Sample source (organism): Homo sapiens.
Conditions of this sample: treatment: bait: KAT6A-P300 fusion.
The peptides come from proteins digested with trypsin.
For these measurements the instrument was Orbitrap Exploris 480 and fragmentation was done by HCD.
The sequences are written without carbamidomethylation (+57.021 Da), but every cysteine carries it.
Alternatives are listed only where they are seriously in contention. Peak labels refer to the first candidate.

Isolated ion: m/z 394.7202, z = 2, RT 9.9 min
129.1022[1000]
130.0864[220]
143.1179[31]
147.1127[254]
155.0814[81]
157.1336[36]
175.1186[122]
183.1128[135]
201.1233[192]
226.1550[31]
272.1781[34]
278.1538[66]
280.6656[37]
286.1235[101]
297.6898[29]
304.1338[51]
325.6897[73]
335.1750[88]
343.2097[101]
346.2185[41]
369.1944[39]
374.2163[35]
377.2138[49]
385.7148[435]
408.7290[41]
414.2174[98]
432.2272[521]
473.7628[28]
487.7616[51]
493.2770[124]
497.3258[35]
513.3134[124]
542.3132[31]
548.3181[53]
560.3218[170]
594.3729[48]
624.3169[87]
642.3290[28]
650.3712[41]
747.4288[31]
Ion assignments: 147.1127 is y1, 278.1538 is y2, 335.1750 is y3, 432.2272 is y4, 560.3218 is y5, 280.6656 is y5(2+), 642.3290 is b6, 129.1022 is y1-H2O, 130.0864 is y1-NH3, 414.2174 is y4-H2O, 493.2770 is b5-H2O, 624.3169 is b6-H2O, 201.1233 is a2, 385.7148 is prec-H2O(2+), 155.0814 is PG internal, 226.1550 is KP internal, 286.1235 is PGM internal
Peptide candidates: {"EVKPGMK": 0.99}
Formula: C34H61N9O10S; Cleavages seen: 5 of 6; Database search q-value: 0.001; Neutral mass: 787.426 Da; Peptide ends: one end was not made by the enzyme